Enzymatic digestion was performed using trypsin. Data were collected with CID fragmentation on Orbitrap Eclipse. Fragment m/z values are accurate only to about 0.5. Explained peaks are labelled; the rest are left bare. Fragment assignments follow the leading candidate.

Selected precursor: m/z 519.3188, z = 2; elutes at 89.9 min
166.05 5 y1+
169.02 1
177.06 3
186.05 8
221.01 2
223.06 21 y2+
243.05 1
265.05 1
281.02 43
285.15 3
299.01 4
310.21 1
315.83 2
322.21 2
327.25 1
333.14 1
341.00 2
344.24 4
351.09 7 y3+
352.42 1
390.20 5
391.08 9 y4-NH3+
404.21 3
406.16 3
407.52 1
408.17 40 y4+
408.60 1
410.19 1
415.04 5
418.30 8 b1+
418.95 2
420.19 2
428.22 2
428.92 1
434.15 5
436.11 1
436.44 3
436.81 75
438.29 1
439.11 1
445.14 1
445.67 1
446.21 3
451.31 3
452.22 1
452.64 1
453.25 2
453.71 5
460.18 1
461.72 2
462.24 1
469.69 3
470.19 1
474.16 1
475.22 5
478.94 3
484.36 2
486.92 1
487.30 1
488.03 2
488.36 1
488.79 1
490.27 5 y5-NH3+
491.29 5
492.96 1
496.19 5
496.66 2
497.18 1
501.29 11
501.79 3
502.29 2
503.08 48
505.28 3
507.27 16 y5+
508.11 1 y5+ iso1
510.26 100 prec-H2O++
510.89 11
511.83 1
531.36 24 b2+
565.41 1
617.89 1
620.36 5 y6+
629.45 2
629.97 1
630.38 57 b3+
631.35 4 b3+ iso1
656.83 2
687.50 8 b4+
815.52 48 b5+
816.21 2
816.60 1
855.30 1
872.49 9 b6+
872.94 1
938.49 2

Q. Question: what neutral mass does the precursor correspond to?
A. (m/z − 1.00728) × 2 = 1036.623 Da.

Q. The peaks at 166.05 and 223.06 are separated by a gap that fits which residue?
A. Between the peaks lies a gap of 57.01, matching glycine (G), for which the residue mass is 57.02.

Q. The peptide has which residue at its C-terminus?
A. It is phenylalanine (F).

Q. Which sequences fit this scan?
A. (+304.21)-LLVGQGF
Conf.: very high, 99%